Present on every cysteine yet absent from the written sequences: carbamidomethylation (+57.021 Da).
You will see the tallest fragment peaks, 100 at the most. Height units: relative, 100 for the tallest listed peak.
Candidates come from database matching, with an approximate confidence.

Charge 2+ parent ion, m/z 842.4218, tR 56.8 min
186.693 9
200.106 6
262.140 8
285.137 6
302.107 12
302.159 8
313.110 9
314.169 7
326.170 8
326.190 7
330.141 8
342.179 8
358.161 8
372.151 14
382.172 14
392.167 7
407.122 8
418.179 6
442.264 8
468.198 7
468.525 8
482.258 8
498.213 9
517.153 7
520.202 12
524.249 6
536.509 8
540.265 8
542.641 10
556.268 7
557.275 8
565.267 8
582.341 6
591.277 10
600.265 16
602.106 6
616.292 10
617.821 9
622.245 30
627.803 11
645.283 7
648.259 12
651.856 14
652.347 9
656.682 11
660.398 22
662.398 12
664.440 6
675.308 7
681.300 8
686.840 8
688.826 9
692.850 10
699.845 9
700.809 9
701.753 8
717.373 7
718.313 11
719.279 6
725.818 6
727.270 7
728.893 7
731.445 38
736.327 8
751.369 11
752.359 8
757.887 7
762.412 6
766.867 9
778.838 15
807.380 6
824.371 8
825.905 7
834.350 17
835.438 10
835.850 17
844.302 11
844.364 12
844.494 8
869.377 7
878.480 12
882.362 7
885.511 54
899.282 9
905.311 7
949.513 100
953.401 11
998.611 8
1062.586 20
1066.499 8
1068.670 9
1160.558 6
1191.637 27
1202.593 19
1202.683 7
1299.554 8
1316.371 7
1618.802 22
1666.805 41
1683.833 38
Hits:
1) YSNQEIAM[+15.9949]ATVTALR (prob. 99%)
Modified residues: oxidation on M8
Monoisotopic mass: 1682.8298 Da
Precursor error: -0.4 ppm
Residues the ladder does not order: Y1-S2, N3-Q4, T10-R15
Peaks accounted for:
int EIA 314.169
int SNQ 330.141
int NQE 372.151
b5 622.245
y6 660.398
y13++ 717.373
y7 731.445
y8 878.480
y9-CH4SO 885.511
y9 949.513
b8 953.401
y10 1062.586
b11-CH4SO 1160.558
y11 1191.637
prec 1683.833

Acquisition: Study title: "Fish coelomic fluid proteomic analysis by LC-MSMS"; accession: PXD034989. The digestion used trypsin. Measured on timsTOF Pro.